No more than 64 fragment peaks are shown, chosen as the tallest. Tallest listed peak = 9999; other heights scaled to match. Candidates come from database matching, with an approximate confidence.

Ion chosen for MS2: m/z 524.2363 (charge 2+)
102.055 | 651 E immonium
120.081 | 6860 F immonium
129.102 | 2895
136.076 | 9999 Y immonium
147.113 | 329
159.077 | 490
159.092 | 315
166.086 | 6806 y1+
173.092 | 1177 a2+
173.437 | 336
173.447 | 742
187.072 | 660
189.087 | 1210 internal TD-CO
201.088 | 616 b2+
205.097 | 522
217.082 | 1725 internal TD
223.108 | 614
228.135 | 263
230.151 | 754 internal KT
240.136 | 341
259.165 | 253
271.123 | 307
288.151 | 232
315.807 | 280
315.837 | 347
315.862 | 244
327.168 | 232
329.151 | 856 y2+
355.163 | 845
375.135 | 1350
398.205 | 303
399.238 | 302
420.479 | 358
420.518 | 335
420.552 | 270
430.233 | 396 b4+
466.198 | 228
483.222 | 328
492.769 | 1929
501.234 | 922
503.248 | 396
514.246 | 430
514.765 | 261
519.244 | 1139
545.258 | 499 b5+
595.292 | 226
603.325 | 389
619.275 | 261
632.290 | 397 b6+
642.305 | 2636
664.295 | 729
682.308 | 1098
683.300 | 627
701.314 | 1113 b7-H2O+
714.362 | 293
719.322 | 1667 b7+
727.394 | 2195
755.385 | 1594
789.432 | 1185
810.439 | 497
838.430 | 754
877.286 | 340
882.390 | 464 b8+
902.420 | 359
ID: AEKTDSSYF (0.99)
PTMs: none; Intensity explained: 52%; Bond coverage: 6 of 8; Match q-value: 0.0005; Protein: Protein PRR14L (PRR14L, Q5THK1); Location: 374-382; Species: Homo sapiens; Neutral mass: 1046.458 Da

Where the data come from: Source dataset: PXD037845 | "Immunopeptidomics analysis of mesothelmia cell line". Species of origin: Homo sapiens. Cryomilled cells lysed in IGEPAL buffer; HLA-I complexes captured with W6/32 antibody, eluted with 10% acetic acid, RP-HPLC fractionated into 48 fractions concatenated to 10; nanoLC C18 Orbitrap Fusion DDA, HCD, no enzyme. Which protease was used? None; the peptides were measured undigested. Data were collected on Orbitrap Fusion.